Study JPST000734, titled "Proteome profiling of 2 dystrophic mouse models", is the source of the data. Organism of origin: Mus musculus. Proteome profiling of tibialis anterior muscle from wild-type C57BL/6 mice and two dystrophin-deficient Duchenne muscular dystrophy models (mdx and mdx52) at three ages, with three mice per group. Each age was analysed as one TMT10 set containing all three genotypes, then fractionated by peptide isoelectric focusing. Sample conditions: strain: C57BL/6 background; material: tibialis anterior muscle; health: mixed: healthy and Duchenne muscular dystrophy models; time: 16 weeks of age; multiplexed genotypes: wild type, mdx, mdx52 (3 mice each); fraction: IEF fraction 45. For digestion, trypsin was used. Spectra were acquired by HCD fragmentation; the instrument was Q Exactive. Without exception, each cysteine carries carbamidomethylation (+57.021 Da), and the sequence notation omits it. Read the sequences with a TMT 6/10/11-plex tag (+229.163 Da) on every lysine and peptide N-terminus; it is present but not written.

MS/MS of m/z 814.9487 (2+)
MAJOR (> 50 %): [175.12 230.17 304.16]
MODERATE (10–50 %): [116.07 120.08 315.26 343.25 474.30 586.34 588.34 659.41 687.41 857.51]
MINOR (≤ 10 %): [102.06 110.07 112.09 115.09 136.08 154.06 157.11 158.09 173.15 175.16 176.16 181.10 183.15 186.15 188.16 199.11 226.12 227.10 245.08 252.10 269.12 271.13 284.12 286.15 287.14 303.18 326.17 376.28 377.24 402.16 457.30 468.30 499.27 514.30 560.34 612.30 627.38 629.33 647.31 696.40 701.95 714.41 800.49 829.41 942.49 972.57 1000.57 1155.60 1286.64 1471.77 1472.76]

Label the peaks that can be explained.
230.17  intact tag
304.16  y2
175.12  y1
588.34  b3
343.25  b1
315.26  a1
687.41  b4
857.51  b6
474.30  b2
659.41  a4
158.09  y1-NH3
800.49  b5
326.17  PID internal
286.15  y2-H2O
1000.57  b7
287.14  y2-NH3
829.41  y7
112.09  immonium R-NH3
1286.64  y11
942.49  y8
560.34  a3
629.33  y5
157.11  y1-H2O
1155.60  y10
972.57  a7
102.06  immonium E
612.30  y5-NH3
402.16  y3-NH3
245.08  DE internal

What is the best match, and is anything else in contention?
IMNVIGE[Methyl]PIDER (90%)

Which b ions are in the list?
b1, b2, b3, b4, b5, b6 and b7.